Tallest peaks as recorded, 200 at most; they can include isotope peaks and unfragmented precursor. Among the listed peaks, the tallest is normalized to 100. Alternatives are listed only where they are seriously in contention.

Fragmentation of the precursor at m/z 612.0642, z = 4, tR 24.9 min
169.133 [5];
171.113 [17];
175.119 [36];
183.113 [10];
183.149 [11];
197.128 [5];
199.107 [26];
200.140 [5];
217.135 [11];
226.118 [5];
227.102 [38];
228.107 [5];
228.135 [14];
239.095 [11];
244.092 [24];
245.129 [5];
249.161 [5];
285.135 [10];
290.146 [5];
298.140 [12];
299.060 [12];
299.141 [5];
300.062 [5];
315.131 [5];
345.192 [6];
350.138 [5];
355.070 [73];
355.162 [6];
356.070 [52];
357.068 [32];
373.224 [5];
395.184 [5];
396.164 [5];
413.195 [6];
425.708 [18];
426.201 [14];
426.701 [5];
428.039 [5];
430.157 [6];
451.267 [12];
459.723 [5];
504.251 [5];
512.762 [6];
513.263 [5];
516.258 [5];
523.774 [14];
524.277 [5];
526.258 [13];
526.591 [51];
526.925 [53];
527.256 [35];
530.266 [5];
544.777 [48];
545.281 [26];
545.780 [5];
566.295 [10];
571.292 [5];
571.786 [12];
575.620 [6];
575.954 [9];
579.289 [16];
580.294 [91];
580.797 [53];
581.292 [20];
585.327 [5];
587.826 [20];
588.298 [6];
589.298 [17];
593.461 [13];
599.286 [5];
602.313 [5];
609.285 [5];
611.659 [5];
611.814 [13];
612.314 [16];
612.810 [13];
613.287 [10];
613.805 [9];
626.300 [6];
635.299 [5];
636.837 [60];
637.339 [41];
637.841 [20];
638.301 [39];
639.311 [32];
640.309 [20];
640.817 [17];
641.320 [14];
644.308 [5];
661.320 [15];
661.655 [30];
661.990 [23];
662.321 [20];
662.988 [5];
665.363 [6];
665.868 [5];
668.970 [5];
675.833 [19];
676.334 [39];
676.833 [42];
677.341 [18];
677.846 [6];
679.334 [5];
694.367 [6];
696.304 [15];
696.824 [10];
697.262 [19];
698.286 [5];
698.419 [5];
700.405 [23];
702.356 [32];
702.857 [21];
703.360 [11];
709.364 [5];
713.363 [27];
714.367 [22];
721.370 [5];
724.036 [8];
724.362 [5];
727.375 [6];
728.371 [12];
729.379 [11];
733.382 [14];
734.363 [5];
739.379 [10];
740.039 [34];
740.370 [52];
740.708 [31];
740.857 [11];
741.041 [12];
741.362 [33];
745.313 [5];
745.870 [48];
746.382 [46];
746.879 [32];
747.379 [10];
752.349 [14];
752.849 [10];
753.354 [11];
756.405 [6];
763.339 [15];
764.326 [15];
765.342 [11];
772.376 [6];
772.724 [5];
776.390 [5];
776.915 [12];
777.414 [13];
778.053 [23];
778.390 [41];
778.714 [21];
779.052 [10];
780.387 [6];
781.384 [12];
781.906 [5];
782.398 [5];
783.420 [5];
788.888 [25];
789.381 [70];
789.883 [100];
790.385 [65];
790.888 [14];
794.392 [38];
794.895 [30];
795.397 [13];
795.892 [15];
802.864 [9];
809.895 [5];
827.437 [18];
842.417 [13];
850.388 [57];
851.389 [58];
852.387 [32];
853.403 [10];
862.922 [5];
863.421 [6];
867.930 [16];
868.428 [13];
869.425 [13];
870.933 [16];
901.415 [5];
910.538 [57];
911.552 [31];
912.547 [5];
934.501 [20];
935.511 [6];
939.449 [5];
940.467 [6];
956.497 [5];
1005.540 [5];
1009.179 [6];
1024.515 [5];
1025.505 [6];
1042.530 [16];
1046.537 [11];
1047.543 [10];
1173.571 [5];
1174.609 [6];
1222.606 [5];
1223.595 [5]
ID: LNGVRSEAQSMLAGLGEASRQDR
Reliability: good, 90%
Formula: C98H169N35O36S
Calculated mass: 2444.2190 Da
Precursor error: +3.5 ppm
Matched intensity: 24%
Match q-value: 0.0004
Source protein: Tetratricopeptide repeat family protein (CCNA_00637, A0A0H3C7F7)
Protein's organism: Caulobacter vibrioides
Order not fixed by the main ion series: G3-E7, G14-L15, G16-Q21
Interpreted peaks: 580.294 y11++ | 636.837 y12++ | 580.797 y11++ isotope | 740.370 y21+++ isotope | 544.777 y10++ | 745.870 y14++ | 637.339 y12++ isotope | 778.390 y22+++ isotope | 175.119 y1+ | 740.039 y21+++ | 702.356 y13++ | 740.708 y21+++ 2nd isotope | 545.281 y10++ isotope | 778.053 y22+++ | 702.857 y13++ isotope | 637.841 y12++ 2nd isotope | 827.437 b8+ | 1042.530 b10+ | 228.135 b2+ | 571.786 y11-NH3++ | 741.041 y21+++ 3rd isotope | 703.360 y13++ 2nd isotope | 739.379 b7-NH3+ | 1025.505 b10-NH3+ | 512.762 b10-H2O++ | 756.405 b7+ | 459.723 y8++ | 1173.571 b11+ | 290.146 y2+ | 809.895 y15++ | 644.308 y5-NH3+ | 571.292 y11-H2O++ | 901.415 y8-NH3+ | 545.780 y10++ 2nd isotope | 513.263 b10-H2O++ isotope | 1024.515 b10-H2O+ | 200.140 a2+

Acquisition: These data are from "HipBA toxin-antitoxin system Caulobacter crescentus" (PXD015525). Origin (species): Caulobacter vibrioides NA1000. Experimental condition: strain: NA1000; material: cells; genotype: wild type; time: exponential phase; medium: PYE; extract: SCX fraction, IMAC phosphopeptide enrichment. Proteins were cut into peptides with trypsin. The spectra come from Q Exactive, and fragmentation was by HCD.